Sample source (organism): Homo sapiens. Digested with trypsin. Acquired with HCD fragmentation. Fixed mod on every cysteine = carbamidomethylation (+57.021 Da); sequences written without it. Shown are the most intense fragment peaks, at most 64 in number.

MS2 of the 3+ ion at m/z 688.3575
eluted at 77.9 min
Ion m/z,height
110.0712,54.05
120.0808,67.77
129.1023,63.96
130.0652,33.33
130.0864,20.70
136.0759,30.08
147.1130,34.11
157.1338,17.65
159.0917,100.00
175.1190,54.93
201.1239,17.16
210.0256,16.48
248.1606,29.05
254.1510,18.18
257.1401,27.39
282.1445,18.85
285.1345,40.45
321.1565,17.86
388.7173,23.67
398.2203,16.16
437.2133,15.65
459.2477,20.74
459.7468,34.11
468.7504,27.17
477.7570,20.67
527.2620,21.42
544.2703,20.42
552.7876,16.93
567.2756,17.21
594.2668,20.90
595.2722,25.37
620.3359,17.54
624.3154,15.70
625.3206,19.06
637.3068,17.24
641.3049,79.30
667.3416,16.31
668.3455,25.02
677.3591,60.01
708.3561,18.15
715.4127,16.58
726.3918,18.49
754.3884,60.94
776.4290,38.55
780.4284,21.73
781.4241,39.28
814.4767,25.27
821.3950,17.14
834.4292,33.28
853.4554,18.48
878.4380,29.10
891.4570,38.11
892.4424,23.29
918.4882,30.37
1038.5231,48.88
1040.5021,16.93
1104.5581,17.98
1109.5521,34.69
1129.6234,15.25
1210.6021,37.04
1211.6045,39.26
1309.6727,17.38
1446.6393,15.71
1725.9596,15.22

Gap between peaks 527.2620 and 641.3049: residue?
The gap is 114.0429, which matches asparagine (N), residue mass 114.0429.

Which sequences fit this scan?
1. HFLENLVTAFDVGSEKTR [99%]

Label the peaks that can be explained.
immonium H: 110.07
immonium F: 120.08
y1+: 175.12
int(VT): 201.12
a2+: 257.14
b2+: 285.13
b5++: 321.16
y7++: 388.72
b3+: 398.22
b8-H2O++: 468.75
b8++: 477.76
b4+: 527.26
y5+: 620.34
b5+: 641.30
y6+: 677.36
a6+: 726.39
b6+: 754.39
y7+: 776.43
b15-H2O++: 821.40
b7+: 853.46
y8+: 891.46
y9+: 1038.52
y10+: 1109.55
y11+: 1210.60
y11+ 13C: 1211.60
y12+: 1309.67

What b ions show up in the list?
b2, b3, b4, b5, b6, b7 and b8.

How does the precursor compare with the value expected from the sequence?
Calculation gives m/z 688.3567, hence an error of +1.1 ppm.

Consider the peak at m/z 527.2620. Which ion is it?
Peak at m/z 527.2620, assigned b4+: the first 4 residues (HFLE), charge 1+.

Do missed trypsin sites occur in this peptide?
1 found, after K16.